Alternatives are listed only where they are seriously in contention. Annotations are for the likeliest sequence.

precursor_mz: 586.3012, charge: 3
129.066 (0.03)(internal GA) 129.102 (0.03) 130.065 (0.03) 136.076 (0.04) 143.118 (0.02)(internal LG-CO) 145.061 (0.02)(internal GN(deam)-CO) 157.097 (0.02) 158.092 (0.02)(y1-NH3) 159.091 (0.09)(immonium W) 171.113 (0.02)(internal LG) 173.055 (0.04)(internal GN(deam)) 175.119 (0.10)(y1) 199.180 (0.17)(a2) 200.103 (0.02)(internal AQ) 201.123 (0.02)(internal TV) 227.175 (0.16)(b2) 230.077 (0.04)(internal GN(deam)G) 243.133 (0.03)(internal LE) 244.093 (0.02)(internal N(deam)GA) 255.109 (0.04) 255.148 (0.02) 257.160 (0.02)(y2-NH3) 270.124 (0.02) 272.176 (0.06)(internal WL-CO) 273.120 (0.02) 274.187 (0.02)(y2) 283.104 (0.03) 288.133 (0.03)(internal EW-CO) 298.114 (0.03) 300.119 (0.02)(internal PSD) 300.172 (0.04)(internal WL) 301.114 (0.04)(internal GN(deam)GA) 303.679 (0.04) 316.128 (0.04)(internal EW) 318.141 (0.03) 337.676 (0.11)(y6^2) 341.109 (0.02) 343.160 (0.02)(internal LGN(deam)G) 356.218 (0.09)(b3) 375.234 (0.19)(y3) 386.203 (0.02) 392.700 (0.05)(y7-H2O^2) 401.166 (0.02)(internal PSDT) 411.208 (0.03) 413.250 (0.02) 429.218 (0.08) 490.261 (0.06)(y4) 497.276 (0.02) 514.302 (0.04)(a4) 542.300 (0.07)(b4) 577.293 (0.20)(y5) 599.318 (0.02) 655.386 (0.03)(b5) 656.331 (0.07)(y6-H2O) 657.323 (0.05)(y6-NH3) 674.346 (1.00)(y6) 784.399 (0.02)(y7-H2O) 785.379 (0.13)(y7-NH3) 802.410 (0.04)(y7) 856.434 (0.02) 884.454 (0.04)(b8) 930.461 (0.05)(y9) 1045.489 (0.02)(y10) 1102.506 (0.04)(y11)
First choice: ILEWLGN(deam)GAQPSDTVR 99%
Mods: deamidation on N7 | Elemental formula: C77H121N21O26 | Intensity explained: 86% | Species: Streptococcus mutans

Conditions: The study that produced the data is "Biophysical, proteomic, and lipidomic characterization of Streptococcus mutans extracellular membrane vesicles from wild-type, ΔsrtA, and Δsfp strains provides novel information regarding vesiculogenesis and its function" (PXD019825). The origin of the sample is Streptococcus mutans serotype C. Conditions of this sample: material: cytoplasmic membrane; medium: Terleckyj defined medium; genotype: wild type. Protease: trypsin. The mass spectrometer used for acquisition was Q Exactive HF.